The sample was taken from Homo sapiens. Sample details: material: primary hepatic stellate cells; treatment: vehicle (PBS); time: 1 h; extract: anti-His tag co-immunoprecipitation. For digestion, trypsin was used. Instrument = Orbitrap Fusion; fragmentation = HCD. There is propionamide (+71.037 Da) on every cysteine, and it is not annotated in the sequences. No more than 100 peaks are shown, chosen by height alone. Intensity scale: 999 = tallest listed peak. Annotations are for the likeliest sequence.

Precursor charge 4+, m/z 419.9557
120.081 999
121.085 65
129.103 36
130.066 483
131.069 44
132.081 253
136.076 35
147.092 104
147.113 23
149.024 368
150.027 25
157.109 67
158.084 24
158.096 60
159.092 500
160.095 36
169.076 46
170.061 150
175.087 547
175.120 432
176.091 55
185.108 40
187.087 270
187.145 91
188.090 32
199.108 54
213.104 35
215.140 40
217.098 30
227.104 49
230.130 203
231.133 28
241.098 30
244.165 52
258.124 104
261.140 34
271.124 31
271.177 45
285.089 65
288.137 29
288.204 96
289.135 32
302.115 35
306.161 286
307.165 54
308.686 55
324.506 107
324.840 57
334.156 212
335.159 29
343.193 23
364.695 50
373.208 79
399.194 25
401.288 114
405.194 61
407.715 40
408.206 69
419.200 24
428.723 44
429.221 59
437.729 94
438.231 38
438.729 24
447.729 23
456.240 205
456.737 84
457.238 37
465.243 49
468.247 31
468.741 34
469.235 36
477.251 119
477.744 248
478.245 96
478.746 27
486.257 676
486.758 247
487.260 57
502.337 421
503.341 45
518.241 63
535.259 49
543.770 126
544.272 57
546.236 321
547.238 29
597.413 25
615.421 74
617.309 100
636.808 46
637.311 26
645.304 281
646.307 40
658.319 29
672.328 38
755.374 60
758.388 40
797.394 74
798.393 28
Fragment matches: 175.120 is y1 +R, 244.165 is y3^2 +RR, 308.686 is y4^2 +E, 373.208 is y5^2 +E, 437.729 is y6^2 +E, 486.257 is y7^2 +P, 324.506 is y7^3, 543.770 is y8^2 +D, 636.808 is y9^2 +W, 672.328 is y10^2 +A, 334.156 is b2 +FW, 405.194 is b3 +A, 157.109 is y1-H2O, 364.695 is y5-NH3^2, 428.723 is y6-H2O^2, 429.221 is y6-NH3^2, 477.251 is y7-H2O^2, 477.744 is y7-NH3^2, 535.259 is y8-NH3^2, 306.161 is a2, 199.108 is internal PE-CO, 227.104 is internal PE, 230.130 is internal WA-CO, 258.124 is internal WA, 302.115 is internal WD, 797.394 is internal PEEERR, 120.081 is immonium F, 159.092 is immonium W, 121.085 is immonium F isotope, 160.095 is immonium W isotope, 231.133 is internal WA-CO isotope, 307.165 is a2 isotope, 324.840 is y7^3 isotope, 335.159 is b2 isotope, 438.231 is y6^2 isotope, 438.729 is y6^2 2nd isotope, 478.245 is y7-NH3^2 isotope, 478.746 is y7-NH3^2 2nd isotope, 486.758 is y7^2 isotope, 487.260 is y7^2 2nd isotope, 544.272 is y8^2 isotope, 637.311 is y9^2 isotope, 798.393 is internal PEEERR isotope
Call: FWAWDPEEERRR (confidence 99%)
Modified residues: none
Mass error: +4.9 ppm
Cleavages seen: 9 of 11
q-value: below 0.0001
Protein: LIM and calponin homology domains-containing protein 1 (LIMCH1, Q9UPQ0)
Organism: Homo sapiens
Order not fixed by the main ion series: F1-W2